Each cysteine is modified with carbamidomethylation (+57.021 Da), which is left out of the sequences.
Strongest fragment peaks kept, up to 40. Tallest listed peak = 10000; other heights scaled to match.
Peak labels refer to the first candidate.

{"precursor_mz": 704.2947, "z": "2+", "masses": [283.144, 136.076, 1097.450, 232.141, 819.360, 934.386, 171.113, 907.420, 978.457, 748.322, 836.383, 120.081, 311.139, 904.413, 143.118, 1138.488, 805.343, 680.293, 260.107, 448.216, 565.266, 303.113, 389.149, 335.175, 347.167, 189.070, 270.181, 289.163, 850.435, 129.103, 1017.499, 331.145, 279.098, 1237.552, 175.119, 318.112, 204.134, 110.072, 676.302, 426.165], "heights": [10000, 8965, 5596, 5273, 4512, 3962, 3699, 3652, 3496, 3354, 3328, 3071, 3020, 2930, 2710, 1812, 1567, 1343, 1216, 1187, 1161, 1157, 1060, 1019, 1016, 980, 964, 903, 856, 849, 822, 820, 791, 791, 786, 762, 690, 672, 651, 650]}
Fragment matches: 120.081 immonium F | 136.076 immonium Y | 175.119 y1 | 232.141 y2 | 279.098 int. YD | 283.144 a2 | 311.139 b2 | 347.167 y3 | 426.165 int. FYD | 448.216 y4 | 748.322 y7 | 819.360 y8 | 934.386 y9 | 1097.450 y10
Candidates:
#1 YFYDAGNETN(+0.98)GR, probability 99%
PTMs: deamidation on N10; Theoretical neutral mass: 1406.5739 Da; Error: +0.7 ppm; Bond coverage: 8 of 11; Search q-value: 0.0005

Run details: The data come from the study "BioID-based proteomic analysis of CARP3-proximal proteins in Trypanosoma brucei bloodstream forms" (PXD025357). The sample is from Trypanosoma brucei. Conditions of this sample: material: cells; time: bloodstream form. Digest: trypsin. Measured on Q Exactive. Note that fragments of known charge are reported as if singly charged.